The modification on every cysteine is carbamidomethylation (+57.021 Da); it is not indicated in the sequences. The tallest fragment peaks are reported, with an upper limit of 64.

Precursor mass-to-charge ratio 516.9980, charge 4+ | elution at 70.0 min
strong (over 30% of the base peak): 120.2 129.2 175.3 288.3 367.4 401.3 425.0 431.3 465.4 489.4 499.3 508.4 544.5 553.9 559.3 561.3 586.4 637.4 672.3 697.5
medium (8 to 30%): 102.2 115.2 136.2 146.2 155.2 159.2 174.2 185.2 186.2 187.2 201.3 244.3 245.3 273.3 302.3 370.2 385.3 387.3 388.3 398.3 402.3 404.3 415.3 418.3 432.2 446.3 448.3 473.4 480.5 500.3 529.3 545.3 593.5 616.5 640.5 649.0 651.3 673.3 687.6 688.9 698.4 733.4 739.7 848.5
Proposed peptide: IPGFEQPW[+3.9949]EEDFGKPER (high)
PTMs: oxidation to kynurenine on W8
Molecular formula: C94H133N23O30
Monoisotopic mass: 2063.9589 Da
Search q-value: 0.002
Observed mass: 2063.963 Da
Residues whose order the peaks leave open: I1-F4, P15-E16
Peak labels:
120.2 F immonium
175.3 y1
201.3 y3++
367.4 y6++
401.3 y3
402.3 y3 isotope
415.3 b4
425.0 y7++
465.4 y11+++
480.5 b8++ or y8-H2O++
489.4 y8++
508.4 y12+++
529.3 y4
544.5 b5 or b9++
553.9 y9++
586.4 y5
649.0 y10++
672.3 b6
697.5 y11++
733.4 y6
848.5 y7

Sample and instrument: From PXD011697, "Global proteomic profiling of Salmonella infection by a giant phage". Sample origin: Salmonella phage SPN3US. Conditions of this sample: material: cells; medium: M9CA medium with glucose. Proteolytic enzyme: trypsin. Spectra from Orbitrap Fusion Lumos. Fragments were measured at unit resolution, so match them within 0.5 m/z.